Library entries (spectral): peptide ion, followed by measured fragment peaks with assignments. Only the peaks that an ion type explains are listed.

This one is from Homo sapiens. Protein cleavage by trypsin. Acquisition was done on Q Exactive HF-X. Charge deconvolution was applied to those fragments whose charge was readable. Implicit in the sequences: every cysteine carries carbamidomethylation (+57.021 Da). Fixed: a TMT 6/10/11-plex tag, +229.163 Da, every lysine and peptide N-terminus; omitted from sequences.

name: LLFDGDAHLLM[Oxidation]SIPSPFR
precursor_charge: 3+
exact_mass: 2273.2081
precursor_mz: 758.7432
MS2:
110.071 100.0 "immonium H"
120.081 5.9 "immonium F"
175.119 11.3 "y1"
181.108 4.2 "internal-AH-CO"
209.103 8.1 "internal-AH"
223.155 3.0 "internal-HL-CO"
230.170 19.8 "cleaved tag"
251.150 4.5 "internal-HL"
315.259 6.0 "a1"
343.254 11.6 "b1"
402.213 13.0 "y3-NH3"
419.240 5.1 "y3"
456.338 11.7 "b2"
586.297 8.4 "y5-NH3"
603.325 34.4 "y5"
603.405 6.6 "b3"
699.387 4.6 "y6-NH3"
716.407 4.0 "y6"
718.435 16.5 "b4"
775.455 2.6 "b5"
803.441 17.2 "y7"
886.478 30.2 "y8-CH4SO"
890.482 58.2 "b6"
933.523 4.9 "a7"
950.473 3.4 "y8"
961.519 68.2 "b7"
999.562 37.7 "y9-CH4SO"
1063.560 5.4 "y9"
1070.583 22.0 "a8"
1098.578 49.7 "b8"
1112.646 23.0 "y10-CH4SO"
1176.642 3.2 "y10"
1183.666 5.0 "a9"
1211.661 15.1 "b9"
1324.744 6.5 "b10"
1471.780 2.6 "b11"
Assignment confidence: secure, 99%

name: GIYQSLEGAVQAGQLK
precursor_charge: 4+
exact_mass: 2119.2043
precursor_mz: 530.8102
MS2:
101.071 11.9 "immonium Q"
102.055 13.8 "immonium E"
136.076 92.3 "immonium Y"
228.134 9.1 "internal-GAV"
230.170 73.8 "cleaved tag"
376.276 100.0 "y1"
400.276 22.5 "b2"
489.360 59.9 "y2"
563.341 19.3 "b3"
674.439 13.4 "y4"
691.398 11.4 "b4"
745.478 11.2 "y5"
760.420 20.4 "b5-H2O"
778.430 11.1 "b5"
Assignment confidence: secure, 99%

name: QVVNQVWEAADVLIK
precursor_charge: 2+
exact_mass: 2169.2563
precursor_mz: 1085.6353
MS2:
159.092 17.2 "immonium W"
230.170 93.0 "cleaved tag"
243.109 7.1 "internal-NQ"
316.129 9.7 "internal-WE"
330.233 24.2 "a1"
342.177 7.3 "internal-VNQ"
358.228 98.9 "b1"
376.275 100.0 "y1"
387.167 4.0 "internal-WEA"
429.302 19.6 "a2"
441.245 5.0 "internal-VVNQ"
457.297 94.1 "b2"
489.360 50.8 "y2"
528.370 8.1 "a3"
556.365 60.1 "b3"
602.444 45.6 "y3"
670.409 41.4 "b4"
701.512 44.5 "y4"
770.473 16.9 "a5"
798.467 88.6 "b5"
816.540 17.5 "y5"
869.541 11.7 "a6"
880.511 6.6 "b6-NH3"
887.577 17.3 "y6"
897.535 79.3 "b6"
958.613 27.6 "y7"
1055.621 4.9 "a7"
1083.616 22.9 "b7"
1087.657 18.5 "y8"
1195.630 4.9 "b8-NH3"
1273.734 34.2 "y9"
1283.694 14.0 "b9"
1354.732 5.5 "b10"
1372.802 11.2 "y10"
1469.756 20.2 "b11"
1614.904 10.5 "y12"
2170.264 88.8 "precursor"
Assignment confidence: secure, 99%